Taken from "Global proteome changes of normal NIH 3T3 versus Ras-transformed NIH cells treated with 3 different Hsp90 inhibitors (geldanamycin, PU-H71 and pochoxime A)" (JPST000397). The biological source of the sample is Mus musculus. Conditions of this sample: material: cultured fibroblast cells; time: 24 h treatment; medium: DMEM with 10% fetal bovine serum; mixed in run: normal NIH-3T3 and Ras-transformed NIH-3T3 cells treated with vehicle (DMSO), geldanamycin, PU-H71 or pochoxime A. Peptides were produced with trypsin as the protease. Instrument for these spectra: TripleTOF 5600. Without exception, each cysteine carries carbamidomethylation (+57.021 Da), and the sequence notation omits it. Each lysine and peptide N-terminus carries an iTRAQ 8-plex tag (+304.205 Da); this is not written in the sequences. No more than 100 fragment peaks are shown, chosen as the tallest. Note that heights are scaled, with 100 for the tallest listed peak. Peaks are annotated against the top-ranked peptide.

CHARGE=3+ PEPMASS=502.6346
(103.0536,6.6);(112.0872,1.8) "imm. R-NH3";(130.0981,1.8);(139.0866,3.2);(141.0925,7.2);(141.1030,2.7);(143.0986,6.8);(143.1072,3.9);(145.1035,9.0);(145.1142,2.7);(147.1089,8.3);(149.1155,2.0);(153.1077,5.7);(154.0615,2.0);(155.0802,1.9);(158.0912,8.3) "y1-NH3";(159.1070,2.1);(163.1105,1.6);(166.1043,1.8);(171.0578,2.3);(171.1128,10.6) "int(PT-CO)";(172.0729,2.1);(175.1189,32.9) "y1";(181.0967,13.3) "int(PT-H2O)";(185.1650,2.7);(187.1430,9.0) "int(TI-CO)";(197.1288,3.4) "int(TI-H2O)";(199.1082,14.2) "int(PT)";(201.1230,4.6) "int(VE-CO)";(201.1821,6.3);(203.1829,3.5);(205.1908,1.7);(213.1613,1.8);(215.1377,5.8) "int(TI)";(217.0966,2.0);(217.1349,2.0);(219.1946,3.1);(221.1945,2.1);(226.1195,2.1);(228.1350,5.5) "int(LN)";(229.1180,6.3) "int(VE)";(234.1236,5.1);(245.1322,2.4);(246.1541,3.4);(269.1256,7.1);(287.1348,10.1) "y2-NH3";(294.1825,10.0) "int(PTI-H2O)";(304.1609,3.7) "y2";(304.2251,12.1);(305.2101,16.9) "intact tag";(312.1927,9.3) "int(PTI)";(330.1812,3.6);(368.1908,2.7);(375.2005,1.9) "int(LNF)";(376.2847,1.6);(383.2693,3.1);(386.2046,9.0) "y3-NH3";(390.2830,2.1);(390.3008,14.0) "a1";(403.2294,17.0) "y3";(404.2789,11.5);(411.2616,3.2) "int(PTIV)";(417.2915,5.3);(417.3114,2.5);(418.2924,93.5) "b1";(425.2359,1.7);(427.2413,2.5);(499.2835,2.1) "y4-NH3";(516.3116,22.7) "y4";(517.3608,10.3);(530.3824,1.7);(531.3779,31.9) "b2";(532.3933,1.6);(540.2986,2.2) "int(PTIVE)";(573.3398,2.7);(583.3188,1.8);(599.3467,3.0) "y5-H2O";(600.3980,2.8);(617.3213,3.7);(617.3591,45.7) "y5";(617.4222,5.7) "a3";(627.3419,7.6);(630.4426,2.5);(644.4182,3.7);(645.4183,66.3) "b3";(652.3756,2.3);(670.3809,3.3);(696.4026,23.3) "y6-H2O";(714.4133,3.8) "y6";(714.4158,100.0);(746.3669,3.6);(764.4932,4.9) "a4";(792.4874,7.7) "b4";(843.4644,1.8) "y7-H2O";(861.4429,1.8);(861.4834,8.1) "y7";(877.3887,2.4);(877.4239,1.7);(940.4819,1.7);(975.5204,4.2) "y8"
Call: LLNFPTIVER (confident)
Modifications: only the fixed ones | Precursor mass error: -6.7 ppm | Intensity explained: 62% | Bond coverage: 9 of 9 | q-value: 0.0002 | Protein: ATPase GET3 (Get3, O54984) | Neutral mass: 1504.882 Da